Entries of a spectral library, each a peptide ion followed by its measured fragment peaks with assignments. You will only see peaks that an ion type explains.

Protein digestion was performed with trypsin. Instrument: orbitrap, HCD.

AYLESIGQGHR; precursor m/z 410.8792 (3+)
101.071 = 0.02 "imm Q"
102.055 = 0.06 "imm E"
110.072 = 0.14 "imm H"
112.087 = 0.02 "imm R-NH3"
136.076 = 1.00 "imm Y"
158.093 = 0.02 "y1-NH3"
173.129 = 0.15 "SI-CO internal"
175.120 = 0.22 "y1"
183.114 = 0.02 "SI-H2O internal"
189.088 = 0.03 "ES-CO internal"
199.072 = 0.03 "ES-H2O internal"
201.124 = 0.04 "SI internal"
207.114 = 0.51 "a2"
215.140 = 0.20 "LE-CO internal"
217.083 = 0.05 "ES internal"
235.109 = 0.13 "b2"
243.135 = 0.14 "LE internal"
249.161 = 0.09 "YL-CO internal"
277.157 = 0.03 "YL internal"
277.644 = 0.03 "y5²⁺"
295.151 = 0.02 "y2-NH3"
312.157 = 0.07 "LES-H2O internal"
330.167 = 0.06 "LES internal"
334.187 = 0.02 "y6²⁺"
352.174 = 0.04 "y3-NH3"
369.201 = 0.15 "y3"
377.703 = 0.04 "y7²⁺"
433.219 = 0.03 "y8-H2O²⁺"
442.224 = 0.02 "y8²⁺"
480.231 = 0.02 "y4-NH3"
497.260 = 0.06 "y4"
537.255 = 0.08 "y5-NH3"
554.282 = 0.48 "y5"
667.366 = 0.11 "y6"
737.373 = 0.03 "y7-NH3"
754.398 = 0.31 "y7"
865.431 = 0.03 "y8-H2O"
866.419 = 0.02 "y8-NH3"
883.443 = 0.16 "y8"
Confidence: very high

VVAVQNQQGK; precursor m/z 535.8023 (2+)
101.071 = 0.08 "imm Q"
129.103 = 0.15 "y1-H2O"
130.087 = 0.04 "y1-NH3"
143.118 = 0.22 "VA-CO internal"
147.113 = 0.08 "y1"
171.114 = 0.13 "VA internal"
171.150 = 1.00 "a2"
186.088 = 0.03 "QG internal"
186.125 = 0.03 "y2-H2O"
199.145 = 0.59 "b2"
204.135 = 0.09 "y2"
228.135 = 0.05 "VQ internal"
243.110 = 0.11 "QN internal"
270.182 = 0.27 "b3"
299.173 = 0.07 "AVQ internal"
314.184 = 0.05 "y3-H2O"
315.167 = 0.10 "y3-NH3"
332.194 = 0.13 "y3"
371.169 = 0.10 "QNQ internal"
413.215 = 0.04 "AVQN internal"
442.243 = 0.04 "y4-H2O"
443.226 = 0.08 "y4-NH3"
460.253 = 0.09 "y4"
470.240 = 0.03 "VQNQ internal"
557.270 = 0.06 "y5-NH3"
574.297 = 0.22 "y5"
685.330 = 0.17 "y6-NH3"
702.356 = 0.22 "y6"
784.397 = 0.03 "y7-NH3"
801.425 = 0.14 "y7"
855.437 = 0.09 "y8-NH3"
872.462 = 0.36 "y8"
Confidence: very high